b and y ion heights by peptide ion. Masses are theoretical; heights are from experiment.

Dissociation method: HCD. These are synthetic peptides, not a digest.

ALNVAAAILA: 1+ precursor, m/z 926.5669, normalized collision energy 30
mass=185.128;height=8 [b2],
mass=299.171;height=28 [b3],
mass=398.240;height=43 [b4],
mass=469.277;height=27 [b5],
mass=540.314;height=57 [b6],
mass=611.351;height=100 [b7],
mass=724.435;height=30 [b8]

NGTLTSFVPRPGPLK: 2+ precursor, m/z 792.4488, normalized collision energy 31
mass=147.113;height=4 [y1],
mass=172.072;height=14 [b2],
mass=273.119;height=39 [b3],
mass=386.203;height=6 [b4],
mass=487.251;height=5 [b5],
mass=505.811;height=3 [y9²⁺],
mass=511.324;height=14 [y5],
mass=549.327;height=3 [y10²⁺],
mass=599.851;height=9 [y11²⁺],
mass=656.393;height=6 [y12²⁺],
mass=667.425;height=5 [y6],
mass=706.917;height=3 [y13²⁺],
mass=764.478;height=100 [y7],
mass=863.546;height=37 [y8],
mass=1010.615;height=42 [y9],
mass=1073.574;height=4 [b10],
mass=1097.647;height=69 [y10],
mass=1198.694;height=88 [y11],
mass=1311.778;height=22 [y12]

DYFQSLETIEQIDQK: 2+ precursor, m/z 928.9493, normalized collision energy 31
mass=147.113;height=16 [y1],
mass=275.171;height=45 [y2],
mass=279.098;height=100 [b2],
mass=390.198;height=67 [y3],
mass=426.166;height=38 [b3],
mass=503.282;height=41 [y4],
mass=554.225;height=16 [b4],
mass=631.341;height=38 [y5],
mass=641.257;height=22 [b5],
mass=754.341;height=7 [b6],
mass=760.384;height=74 [y6],
mass=873.468;height=43 [y7],
mass=883.383;height=3 [b7],
mass=974.515;height=81 [y8],
mass=1103.558;height=85 [y9],
mass=1216.642;height=41 [y10],
mass=1303.674;height=83 [y11],
mass=1431.733;height=10 [y12]

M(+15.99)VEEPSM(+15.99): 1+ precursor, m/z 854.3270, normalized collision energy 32
mass=166.053;height=12 [y1],
mass=247.111;height=13 [b2],
mass=253.085;height=25 [y2],
mass=350.138;height=100 [y3],
mass=376.154;height=20 [b3],
mass=479.181;height=4 [y4],
mass=505.196;height=10 [b4],
mass=608.223;height=1 [y5]

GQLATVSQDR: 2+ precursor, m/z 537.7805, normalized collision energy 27
mass=175.119;height=6 [y1],
mass=186.087;height=95 [b2],
mass=290.146;height=4 [y2],
mass=299.171;height=46 [b3],
mass=353.180;height=9 [y6²⁺],
mass=370.208;height=16 [b4],
mass=418.204;height=7 [y3],
mass=445.241;height=7 [y8²⁺],
mass=471.256;height=5 [b5],
mass=505.237;height=47 [y4],
mass=570.325;height=3 [b6],
mass=604.305;height=33 [y5],
mass=705.353;height=88 [y6],
mass=776.390;height=100 [y7],
mass=889.474;height=70 [y8]

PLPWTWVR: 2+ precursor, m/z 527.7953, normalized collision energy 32
mass=175.119;height=5 [y1],
mass=211.144;height=17 [b2],
mass=422.727;height=52 [y6²⁺],
mass=460.267;height=4 [y3],
mass=479.269;height=3 [y7²⁺],
mass=561.314;height=25 [y4],
mass=747.394;height=22 [y5],
mass=844.446;height=100 [y6],
mass=957.531;height=3 [y7]